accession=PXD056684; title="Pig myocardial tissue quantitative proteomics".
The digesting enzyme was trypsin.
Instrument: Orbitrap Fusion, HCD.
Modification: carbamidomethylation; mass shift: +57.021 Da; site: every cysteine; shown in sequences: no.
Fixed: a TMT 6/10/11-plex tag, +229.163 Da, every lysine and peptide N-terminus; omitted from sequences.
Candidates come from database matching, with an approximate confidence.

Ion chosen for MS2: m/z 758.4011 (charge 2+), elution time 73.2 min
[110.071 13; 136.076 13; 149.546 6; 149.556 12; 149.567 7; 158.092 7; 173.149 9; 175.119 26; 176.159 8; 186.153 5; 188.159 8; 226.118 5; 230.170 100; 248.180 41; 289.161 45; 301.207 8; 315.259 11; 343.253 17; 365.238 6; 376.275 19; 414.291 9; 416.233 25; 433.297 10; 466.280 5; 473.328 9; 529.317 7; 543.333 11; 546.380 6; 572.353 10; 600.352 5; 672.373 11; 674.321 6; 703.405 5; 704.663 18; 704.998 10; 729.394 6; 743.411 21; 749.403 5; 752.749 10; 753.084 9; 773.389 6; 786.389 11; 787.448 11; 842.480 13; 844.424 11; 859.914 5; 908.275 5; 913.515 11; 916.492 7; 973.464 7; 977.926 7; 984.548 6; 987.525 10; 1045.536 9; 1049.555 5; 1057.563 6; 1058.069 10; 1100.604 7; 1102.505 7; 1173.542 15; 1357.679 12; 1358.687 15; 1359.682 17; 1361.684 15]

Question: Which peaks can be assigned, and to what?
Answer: {"175.119": "y1", "289.161": "y3", "674.321": "y8", "773.389": "y9", "844.424": "y10", "973.464": "y11", "1102.505": "y12", "1173.542": "y13", "343.253": "b1", "414.291": "b2", "543.333": "b3", "672.373": "b4", "743.411": "b5", "842.480": "b6", "913.515": "b7", "984.548": "b8", "158.092": "y1-NH3", "315.259": "a1", "749.403": "p-H2O(2+)", "230.170": "whole tag"}

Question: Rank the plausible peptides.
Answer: LAEEAVAAAGDGGR (prob. 99%)

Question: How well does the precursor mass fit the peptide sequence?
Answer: Computed m/z 758.4019, giving -1.0 ppm error.

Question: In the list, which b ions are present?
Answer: b1, b2, b3, b4, b5, b6, b7 and b8.